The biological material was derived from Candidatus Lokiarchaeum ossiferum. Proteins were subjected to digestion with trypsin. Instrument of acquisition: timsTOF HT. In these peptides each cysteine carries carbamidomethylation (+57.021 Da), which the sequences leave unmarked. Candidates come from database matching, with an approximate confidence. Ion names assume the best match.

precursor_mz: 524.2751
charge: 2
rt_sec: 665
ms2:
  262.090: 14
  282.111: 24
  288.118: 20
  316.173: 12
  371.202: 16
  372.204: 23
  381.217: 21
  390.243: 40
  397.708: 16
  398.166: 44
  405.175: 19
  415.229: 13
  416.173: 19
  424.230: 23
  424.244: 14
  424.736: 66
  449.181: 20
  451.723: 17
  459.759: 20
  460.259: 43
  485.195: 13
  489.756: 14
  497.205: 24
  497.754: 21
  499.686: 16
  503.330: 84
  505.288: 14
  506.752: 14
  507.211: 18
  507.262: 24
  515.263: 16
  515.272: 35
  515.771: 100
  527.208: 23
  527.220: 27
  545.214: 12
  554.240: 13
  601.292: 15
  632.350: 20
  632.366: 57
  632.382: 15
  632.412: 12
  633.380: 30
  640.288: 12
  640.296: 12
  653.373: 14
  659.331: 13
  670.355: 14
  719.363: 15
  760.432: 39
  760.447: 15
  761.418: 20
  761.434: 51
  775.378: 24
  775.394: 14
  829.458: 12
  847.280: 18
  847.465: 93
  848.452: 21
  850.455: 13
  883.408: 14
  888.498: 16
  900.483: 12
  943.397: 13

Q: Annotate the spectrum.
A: parent-NH3^2 (515.771); y7 (847.465); y4 (503.330); y5 (632.366); b4-H2O (398.166); y3 (390.243); y6 (760.432); parent-H2O^2 (515.272); b5-H2O (527.208); y7^2 (424.230); y6-NH3^2 (372.204); y8^2 (459.759); b3 (288.118); b4 (416.173); b8-H2O (883.408); y7-H2O^2 (415.229); b6-H2O (640.296); y7-H2O (829.458); y8-H2O (900.483); b5 (545.214)

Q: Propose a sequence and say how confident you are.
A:
1. EASQEISRK (0.99)

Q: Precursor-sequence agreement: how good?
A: A theoretical m/z of 524.2751 puts the error at 0.0 ppm.